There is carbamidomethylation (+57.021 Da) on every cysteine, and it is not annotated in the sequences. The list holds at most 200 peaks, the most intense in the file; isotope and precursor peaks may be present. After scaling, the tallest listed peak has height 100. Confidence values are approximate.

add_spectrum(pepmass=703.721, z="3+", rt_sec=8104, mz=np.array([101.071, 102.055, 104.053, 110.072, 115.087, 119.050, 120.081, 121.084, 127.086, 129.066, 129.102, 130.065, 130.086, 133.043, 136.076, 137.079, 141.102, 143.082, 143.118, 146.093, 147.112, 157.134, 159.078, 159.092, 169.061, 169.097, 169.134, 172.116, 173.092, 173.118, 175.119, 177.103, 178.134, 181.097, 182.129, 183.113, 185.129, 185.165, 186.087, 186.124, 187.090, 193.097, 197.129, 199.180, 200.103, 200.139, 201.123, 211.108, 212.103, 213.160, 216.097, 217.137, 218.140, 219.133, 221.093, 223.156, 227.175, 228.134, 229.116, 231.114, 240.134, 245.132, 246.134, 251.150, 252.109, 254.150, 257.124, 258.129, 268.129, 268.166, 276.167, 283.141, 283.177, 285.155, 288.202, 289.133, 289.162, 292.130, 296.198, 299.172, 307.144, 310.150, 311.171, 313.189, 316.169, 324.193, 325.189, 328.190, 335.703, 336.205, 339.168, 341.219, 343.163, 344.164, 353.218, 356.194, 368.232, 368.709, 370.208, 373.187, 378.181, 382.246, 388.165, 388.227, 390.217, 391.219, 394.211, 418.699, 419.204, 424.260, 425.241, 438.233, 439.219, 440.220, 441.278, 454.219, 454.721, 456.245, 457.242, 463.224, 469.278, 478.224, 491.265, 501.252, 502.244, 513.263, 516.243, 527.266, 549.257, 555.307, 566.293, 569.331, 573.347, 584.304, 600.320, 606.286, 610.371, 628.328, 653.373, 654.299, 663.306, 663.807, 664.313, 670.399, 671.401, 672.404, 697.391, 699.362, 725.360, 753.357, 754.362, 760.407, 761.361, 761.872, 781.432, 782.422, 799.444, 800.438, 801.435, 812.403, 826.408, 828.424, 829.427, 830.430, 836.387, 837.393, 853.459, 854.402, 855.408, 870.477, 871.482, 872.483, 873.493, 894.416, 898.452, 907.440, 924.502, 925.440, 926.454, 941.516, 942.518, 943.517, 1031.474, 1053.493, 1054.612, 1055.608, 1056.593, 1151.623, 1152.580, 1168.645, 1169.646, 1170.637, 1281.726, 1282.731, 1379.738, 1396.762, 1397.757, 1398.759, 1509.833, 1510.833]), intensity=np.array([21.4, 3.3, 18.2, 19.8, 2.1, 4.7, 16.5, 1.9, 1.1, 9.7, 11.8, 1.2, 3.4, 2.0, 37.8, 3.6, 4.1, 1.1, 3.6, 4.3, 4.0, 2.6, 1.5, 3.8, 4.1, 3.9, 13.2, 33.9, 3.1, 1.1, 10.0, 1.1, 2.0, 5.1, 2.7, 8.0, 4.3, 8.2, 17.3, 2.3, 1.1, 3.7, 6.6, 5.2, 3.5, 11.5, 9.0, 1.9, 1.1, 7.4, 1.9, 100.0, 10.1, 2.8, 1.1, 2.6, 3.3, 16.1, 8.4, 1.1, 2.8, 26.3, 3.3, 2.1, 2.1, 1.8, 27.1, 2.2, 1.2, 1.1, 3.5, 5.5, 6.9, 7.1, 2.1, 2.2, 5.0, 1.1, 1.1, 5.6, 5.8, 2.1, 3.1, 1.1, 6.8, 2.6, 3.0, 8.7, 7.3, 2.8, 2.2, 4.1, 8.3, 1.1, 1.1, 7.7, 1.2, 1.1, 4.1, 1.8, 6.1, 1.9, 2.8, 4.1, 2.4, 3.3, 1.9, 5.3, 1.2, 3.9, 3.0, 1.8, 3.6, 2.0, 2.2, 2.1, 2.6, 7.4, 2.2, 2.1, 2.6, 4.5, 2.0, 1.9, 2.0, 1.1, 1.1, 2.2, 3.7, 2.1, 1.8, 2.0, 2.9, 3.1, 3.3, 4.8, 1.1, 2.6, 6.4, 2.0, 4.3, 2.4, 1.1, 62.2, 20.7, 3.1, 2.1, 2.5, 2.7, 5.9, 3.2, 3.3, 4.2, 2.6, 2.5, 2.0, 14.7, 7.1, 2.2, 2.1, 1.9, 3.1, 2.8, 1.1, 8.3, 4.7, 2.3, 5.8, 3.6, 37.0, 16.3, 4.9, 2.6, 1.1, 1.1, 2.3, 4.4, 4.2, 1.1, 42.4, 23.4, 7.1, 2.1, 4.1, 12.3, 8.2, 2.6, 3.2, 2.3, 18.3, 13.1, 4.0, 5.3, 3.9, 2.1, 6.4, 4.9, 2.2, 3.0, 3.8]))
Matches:
1. MIAGQVLDINLAAEPKVNRG (prob. 0.99)
Modified residues: none; Cleavages seen: 14 of 19; Source protein: Heterogeneous nuclear ribonucleoproteins C1/C2 (HNRNPC, P07910); Taxon: Homo sapiens; Precursor neutral mass: 2108.141 Da; Stretches of unproven order: M1-I2, K16-G20
Identified fragments:
  573.347 y5
  670.399 y6
  335.703 y6^2+
  799.444 y7
  870.477 y8
  1054.612 y10
  1281.726 y12
  1396.762 y13
  1509.833 y14
  245.132 b2
  316.169 b3
  373.187 b4
  501.252 b5
  600.320 b6
  828.424 b8
  941.516 b9
  1168.645 b11
  653.373 y6-NH3
  781.432 y7-H2O
  782.422 y7-NH3
  391.219 y7-H2O^2+
  853.459 y8-NH3
  1379.738 y13-NH3
  1151.623 b11-NH3
  217.137 a2
  800.438 a8
  115.087 internal-AA-CO
  129.066 internal-AG
  143.082 internal-AA
  157.134 internal-IA-CO
  185.129 internal-IA
  185.165 internal-VL-CO
  186.087 internal-GQ
  200.139 internal-QV-CO
  201.123 internal-LD-CO
  213.160 internal-VL
  228.134 internal-QV
  229.116 internal-LD
  257.124 internal-AGQ
  285.155 internal-GQV
  299.172 internal-NLA
  341.219 internal-QVL
  343.163 internal-DIN
  356.194 internal-AGQV
  370.208 internal-IAGQ
  456.245 internal-QVLD
  101.071 imm Q
  102.055 imm E
  104.053 imm M
  187.090 internal-GQ 13C
  218.140 a2 13C
  246.134 b2 13C
  258.129 internal-AGQ 13C
  336.205 y6^2+ 13C
  344.164 internal-DIN 13C
  671.401 y6 13C
  672.404 y6 13C2
  801.435 a8 13C
  829.427 b8 13C
  830.430 b8 13C2
  871.482 y8 13C
  872.483 y8 13C2
  873.493 y8 13C3
  942.518 b9 13C
  943.517 b9 13C2
  1055.608 y10 13C
  1169.646 b11 13C
  1282.731 y12 13C
  1397.757 y13 13C
  1398.759 y13 13C2
  1510.833 y14 13C

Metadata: Derived from Homo sapiens. Conditions of this sample: material: peripheral blood mononuclear cells; treatment: inflammatory stimulation; extract: nuclear proteins; method: Q Exactive LC-MS/MS. The fragments were produced by HCD.